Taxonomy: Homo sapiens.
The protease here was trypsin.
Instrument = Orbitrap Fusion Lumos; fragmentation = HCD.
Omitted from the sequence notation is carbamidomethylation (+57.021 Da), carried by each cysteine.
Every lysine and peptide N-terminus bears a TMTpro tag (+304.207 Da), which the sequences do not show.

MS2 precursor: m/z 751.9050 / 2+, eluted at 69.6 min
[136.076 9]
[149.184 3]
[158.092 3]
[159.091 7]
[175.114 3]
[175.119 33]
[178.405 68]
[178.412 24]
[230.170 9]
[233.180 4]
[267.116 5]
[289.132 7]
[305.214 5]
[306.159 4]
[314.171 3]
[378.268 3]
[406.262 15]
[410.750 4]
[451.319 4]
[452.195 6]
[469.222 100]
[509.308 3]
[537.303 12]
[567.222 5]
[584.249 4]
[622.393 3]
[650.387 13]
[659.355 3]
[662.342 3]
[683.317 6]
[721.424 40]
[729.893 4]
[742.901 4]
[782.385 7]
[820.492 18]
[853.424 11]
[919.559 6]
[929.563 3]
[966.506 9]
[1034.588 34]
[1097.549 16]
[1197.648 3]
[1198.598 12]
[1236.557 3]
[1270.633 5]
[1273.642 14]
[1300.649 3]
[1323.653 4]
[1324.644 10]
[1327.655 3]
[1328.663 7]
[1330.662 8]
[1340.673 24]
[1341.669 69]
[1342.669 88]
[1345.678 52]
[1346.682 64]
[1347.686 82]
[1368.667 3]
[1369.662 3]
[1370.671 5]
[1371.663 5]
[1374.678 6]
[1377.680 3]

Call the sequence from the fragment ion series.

Precursor m/z 751.9050, charge 2+, neutral mass 1501.795 Da.

Series: y; read from: C-terminus; start: water plus a proton (19.018):
y1 175.119: +156.101 = R
y2 306.159: +131.040 = M
y3 469.222: +163.063 = Y
y4 584.249: +115.027 = D
y5 683.317: +99.068 = V
y6 782.385: +99.068 = V
y7 853.424: +71.039 = A
y8 966.506: +113.082 = L/I
y9 1097.549: +131.043 = M
From: last y ion; to: whole peptide (MH+); difference: 405.25 = T with the terminal +304.21

Stepping through the b ions from the N-terminus, beginning from a proton (1.007):
b1 406.262: +405.255 = T with the terminal +304.21
b2 537.303: +131.041 = M
b3 650.387: +113.084 = L/I
b4 721.424: +71.037 = A
b5 820.492: +99.068 = V
b6 919.559: +99.067 = V
b7 1034.588: +115.029 = D
b8 1197.648: +163.060 = Y
Delta (MH+ - H2O - last b): 287.14 = a gap (could be M + R, or T + W, in either order)

Sequence matched: TMLAVVDYMR (theoretical mass 1501.796 Da). Caveat: nothing in these steps tells L from I.

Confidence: 99%
Peaks accounted for: {"imm. Y": 136.076, "y1-NH3+": 158.092, "y1+": 175.119, "y2-NH3+": 289.132, "cleaved tag": 305.214, "y2+": 306.159, "VVD internal": 314.171, "a1+": 378.268, "b1+": 406.262, "y3-NH3+": 452.195, "y3+": 469.222, "a2+": 509.308, "b2+": 537.303, "y4-NH3+": 567.222, "y4+": 584.249, "a3+": 622.393, "b3+": 650.387, "y5+": 683.317, "b4+": 721.424, "precursor-H2O++": 742.901, "y6+": 782.385, "b5+": 820.492, "y7+": 853.424, "b6+": 919.559, "y8+": 966.506, "b7+": 1034.588, "y9+": 1097.549, "b8+": 1197.648}